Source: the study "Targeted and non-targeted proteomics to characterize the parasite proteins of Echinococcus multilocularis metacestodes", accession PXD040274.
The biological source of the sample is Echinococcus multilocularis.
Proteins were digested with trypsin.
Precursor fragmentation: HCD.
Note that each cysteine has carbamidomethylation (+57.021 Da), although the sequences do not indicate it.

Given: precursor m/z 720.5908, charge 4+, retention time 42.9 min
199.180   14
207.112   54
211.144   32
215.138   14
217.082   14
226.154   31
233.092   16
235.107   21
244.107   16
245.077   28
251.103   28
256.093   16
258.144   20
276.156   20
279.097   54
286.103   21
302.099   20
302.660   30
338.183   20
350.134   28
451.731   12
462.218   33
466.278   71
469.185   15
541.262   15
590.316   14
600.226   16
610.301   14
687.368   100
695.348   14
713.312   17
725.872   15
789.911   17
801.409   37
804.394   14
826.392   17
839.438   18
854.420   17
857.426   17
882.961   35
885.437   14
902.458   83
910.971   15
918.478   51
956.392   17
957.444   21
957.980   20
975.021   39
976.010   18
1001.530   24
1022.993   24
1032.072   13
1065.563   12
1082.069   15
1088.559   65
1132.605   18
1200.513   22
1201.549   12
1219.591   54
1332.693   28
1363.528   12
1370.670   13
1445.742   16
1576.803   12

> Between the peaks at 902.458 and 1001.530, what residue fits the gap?
Gap of 99.072 observed, consistent with residue mass 99.068 for valine (V).

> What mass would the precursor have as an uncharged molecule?
Applying (m/z − 1.00728) × 4 yields 2878.334 Da.

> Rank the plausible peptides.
{"IAYDEGWMAEHMLIMSVTNPKGEEK": "99%"}

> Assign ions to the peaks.
258.144 y2-H2O, 276.156 y2, 302.099 internal DEG, 350.134 internal AYD, 451.731 y8++, 462.218 y4, 469.185 internal MAEH, 541.262 internal PKGEE, 590.316 y5, 610.301 y11++, 687.368 y6, 801.409 y7, 857.426 y15++, 885.437 y8-NH3, 902.458 y8, 1001.530 y9, 1022.993 y18++, 1088.559 y10, 1219.591 y11, 1332.693 y12, 1445.742 y13, 1576.803 y14

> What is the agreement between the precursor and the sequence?
Calculation gives m/z 720.5908, hence an error of 0.0 ppm.

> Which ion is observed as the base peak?
The peak at m/z 687.368 belongs to y6, i.e. the last 6 residues (PKGEEK), charge 1+.

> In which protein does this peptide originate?
phosphoenolpyruvate carboxykinase (GTP) (I3NX80), residues 276 to 300; it is shared, with other genes numbering 2.

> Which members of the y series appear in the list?
y2, y4, y5, y6, y7, y8, y9, y10, y11, y12, y13, y14, y15 and y18.